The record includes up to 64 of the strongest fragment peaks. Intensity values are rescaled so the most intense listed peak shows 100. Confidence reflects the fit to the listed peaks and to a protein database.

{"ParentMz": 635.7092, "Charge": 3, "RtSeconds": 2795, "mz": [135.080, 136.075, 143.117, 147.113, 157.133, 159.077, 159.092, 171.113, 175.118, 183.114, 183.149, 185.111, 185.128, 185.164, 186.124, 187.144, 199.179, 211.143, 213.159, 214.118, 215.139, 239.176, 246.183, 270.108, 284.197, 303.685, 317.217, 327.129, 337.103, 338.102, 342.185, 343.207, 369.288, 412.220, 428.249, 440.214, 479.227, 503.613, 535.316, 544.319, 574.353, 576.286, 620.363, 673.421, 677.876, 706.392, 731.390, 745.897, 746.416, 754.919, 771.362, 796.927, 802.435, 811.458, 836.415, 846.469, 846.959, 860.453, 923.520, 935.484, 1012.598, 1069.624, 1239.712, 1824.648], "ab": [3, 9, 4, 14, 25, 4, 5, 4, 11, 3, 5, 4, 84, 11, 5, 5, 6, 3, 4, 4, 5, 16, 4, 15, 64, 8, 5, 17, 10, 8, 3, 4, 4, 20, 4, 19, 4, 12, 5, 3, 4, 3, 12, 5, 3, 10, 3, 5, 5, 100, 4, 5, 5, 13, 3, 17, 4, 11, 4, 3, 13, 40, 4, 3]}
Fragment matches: 147.113 (y1 +K); 246.183 (y2 +V); 317.217 (y3 +A); 574.353 (y5 +KE); 673.421 (y6 +V); 1012.598 (y9 +PEI); 1069.624 (y10 +G); 535.316 (y10^2); 1239.712 (y12 +GI); 620.363 (y12^2); 677.876 (y13^2 +D); 706.392 (y14^2 +G); 754.919 (y15^2 +P); 811.458 (y16^2 +L); 185.128 (b2 +IA); 284.197 (b3 +V); 428.249 (y4-H2O); 746.416 (y15-NH3^2); 157.133 (a2); 143.117 (internal AV-CO); 171.113 (internal AV); 183.149 (internal LP-CO); 185.164 (internal VL-CO); 211.143 (internal LP); 213.159 (internal VL); 270.108 (internal PGD); 327.129 (internal PGDG); 440.214 (internal PGDGI)
Hits: {"IAVLPGDGIGPEIVKEAVK": "99%"}
Mods: none
Mass error: +3.9 ppm
Matched intensity: 69%
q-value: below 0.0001
Source protein: 3-isopropylmalate dehydrogenase (leuB, A0A1R1JJ01)
Location: 3-21

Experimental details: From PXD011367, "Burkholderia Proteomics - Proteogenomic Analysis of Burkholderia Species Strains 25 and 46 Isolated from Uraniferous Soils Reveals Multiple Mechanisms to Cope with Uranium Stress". The sample was prepared from Burkholderia sp. H5.7(2011). The proteins were cleaved with trypsin. The instrument in this experiment was Q Exactive.